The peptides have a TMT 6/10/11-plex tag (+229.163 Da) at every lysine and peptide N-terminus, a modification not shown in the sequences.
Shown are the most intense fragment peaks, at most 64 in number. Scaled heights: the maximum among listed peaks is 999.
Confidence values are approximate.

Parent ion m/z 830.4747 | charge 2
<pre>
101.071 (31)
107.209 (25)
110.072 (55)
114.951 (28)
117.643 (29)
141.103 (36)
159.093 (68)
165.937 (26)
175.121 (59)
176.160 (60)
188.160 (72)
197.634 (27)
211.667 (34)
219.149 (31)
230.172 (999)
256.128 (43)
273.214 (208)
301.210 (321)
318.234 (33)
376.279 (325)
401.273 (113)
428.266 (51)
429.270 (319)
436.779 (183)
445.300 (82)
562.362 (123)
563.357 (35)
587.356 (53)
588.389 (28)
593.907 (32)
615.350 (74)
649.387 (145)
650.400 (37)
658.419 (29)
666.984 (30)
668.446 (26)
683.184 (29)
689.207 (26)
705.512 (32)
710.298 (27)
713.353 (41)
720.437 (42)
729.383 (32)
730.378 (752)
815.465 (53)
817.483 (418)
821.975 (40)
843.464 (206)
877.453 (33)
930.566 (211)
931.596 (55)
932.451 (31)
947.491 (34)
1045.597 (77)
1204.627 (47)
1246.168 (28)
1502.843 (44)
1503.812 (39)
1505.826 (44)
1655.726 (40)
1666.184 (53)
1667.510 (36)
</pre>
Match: AQWDLPASWK
Probability correct: 99%
Other candidates: none found
Modified residues: only the fixed ones; Formula: C73[13C]8H120N16[15N]2O19; Matched intensity: 72%; Bond coverage: 9 of 9; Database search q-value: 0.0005; Order not fixed by the main ion series: none
Assignments:
<pre>
101.071 (31) (imm Q)
107.209 (25) (none)
110.072 (55) (none)
114.951 (28) (none)
117.643 (29) (none)
141.103 (36) (none)
159.093 (68) (imm W)
165.937 (26) (none)
175.121 (59) (none)
176.160 (60) (none)
188.160 (72) (none)
197.634 (27) (none)
211.667 (34) (none)
219.149 (31) (none)
230.172 (999) (intact tag)
256.128 (43) (none)
273.214 (208) (a1)
301.210 (321) (b1)
318.234 (33) (none)
376.279 (325) (y1)
401.273 (113) (a2)
428.266 (51) (none)
429.270 (319) (b2)
436.779 (183) (none)
445.300 (82) (none)
562.362 (123) (y2)
563.357 (35) (none)
587.356 (53) (a3)
588.389 (28) (none)
593.907 (32) (none)
615.350 (74) (b3)
649.387 (145) (y3)
650.400 (37) (none)
658.419 (29) (none)
666.984 (30) (none)
668.446 (26) (none)
683.184 (29) (none)
689.207 (26) (none)
705.512 (32) (none)
710.298 (27) (none)
713.353 (41) (b4-NH3)
720.437 (42) (y4)
729.383 (32) (none)
730.378 (752) (b4)
815.465 (53) (a5)
817.483 (418) (y5)
821.975 (40) (none)
843.464 (206) (b5)
877.453 (33) (none)
930.566 (211) (y6)
931.596 (55) (none)
932.451 (31) (none)
947.491 (34) (none)
1045.597 (77) (y7)
1204.627 (47) (none)
1246.168 (28) (none)
1502.843 (44) (none)
1503.812 (39) (none)
1505.826 (44) (none)
1655.726 (40) (none)
1666.184 (53) (none)
1667.510 (36) (none)
</pre>

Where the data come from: A single TMT-labelled proteomics run of an Erwinia sample, apparently testing acquisition settings (Top10 HCD, isolation width 2, stepped collision energy 45, 60 min gradient). The proteins had been digested by trypsin. Tandem mass spectra were obtained by HCD.